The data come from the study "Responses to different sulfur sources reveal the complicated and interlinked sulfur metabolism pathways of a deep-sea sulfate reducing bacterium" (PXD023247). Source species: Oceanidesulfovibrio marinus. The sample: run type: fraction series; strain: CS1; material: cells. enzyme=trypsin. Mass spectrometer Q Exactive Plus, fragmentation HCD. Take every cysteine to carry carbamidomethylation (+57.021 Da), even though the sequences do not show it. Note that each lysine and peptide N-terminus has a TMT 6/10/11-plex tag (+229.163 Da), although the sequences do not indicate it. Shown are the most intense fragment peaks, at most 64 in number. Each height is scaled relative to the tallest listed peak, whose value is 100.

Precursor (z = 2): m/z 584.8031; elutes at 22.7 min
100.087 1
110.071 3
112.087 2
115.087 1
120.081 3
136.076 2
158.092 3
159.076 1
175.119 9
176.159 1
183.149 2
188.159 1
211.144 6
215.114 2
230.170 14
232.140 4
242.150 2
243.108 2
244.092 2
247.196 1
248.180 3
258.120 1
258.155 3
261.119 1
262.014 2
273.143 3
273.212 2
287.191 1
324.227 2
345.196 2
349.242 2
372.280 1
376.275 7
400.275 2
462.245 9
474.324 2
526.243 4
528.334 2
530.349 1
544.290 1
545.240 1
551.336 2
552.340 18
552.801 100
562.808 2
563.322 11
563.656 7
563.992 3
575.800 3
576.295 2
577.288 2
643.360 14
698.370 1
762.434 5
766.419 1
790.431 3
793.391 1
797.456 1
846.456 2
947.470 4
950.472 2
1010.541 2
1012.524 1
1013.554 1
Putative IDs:
  GLQDFM[Oxidation]GR, secure, 99%
Mods: oxidation on M6; Chemical formula: C47[13C]4H82N13[15N]O15S; Mass error: +0.6 ppm; Matched intensity: 60%; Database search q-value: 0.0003; Source protein: Methyltransferase domain-containing protein (DQK91_18680, A0A6P1ZCB1); Species: Oceanidesulfovibrio marinus; Observed mass: 1167.592 Da
Ion assignments:
mz,ion
552.801,parent-CH4SO++
230.170,tag ion
643.360,b(4)+
462.245,y(4)-CH4SO+
175.119,y(1)+
762.434,a(5)+
232.140,y(2)+
526.243,y(4)+
120.081,Imm-F
575.800,parent-H2O++
158.092,y(1)-NH3+
790.431,b(5)+
215.114,y(2)-NH3+
112.087,Imm-R-NH3
576.295,parent-NH3++
400.275,b(2)+
528.334,b(3)+
287.191,b(1)+
372.280,a(2)+